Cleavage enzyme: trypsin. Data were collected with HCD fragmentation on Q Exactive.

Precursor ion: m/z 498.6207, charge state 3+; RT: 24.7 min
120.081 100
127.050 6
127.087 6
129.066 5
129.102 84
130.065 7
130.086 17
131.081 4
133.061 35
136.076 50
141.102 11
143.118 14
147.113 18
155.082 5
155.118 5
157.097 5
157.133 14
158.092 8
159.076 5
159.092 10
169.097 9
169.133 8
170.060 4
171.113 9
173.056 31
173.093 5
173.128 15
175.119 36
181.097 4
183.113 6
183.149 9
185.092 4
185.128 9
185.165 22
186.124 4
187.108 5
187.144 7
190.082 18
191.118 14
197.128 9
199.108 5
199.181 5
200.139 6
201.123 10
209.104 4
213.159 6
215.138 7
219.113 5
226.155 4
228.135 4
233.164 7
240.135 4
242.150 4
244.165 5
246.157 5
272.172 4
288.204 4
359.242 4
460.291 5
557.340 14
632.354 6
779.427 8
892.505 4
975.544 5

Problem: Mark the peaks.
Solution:
imm F: 120.081
imm Y: 136.076
y1-NH3: 158.092
y1: 175.119
y2: 288.204
y3: 359.242
y4: 460.291
y5: 557.340
y8: 892.505

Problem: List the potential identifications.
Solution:
* KVNIFYTAPTAIR	99%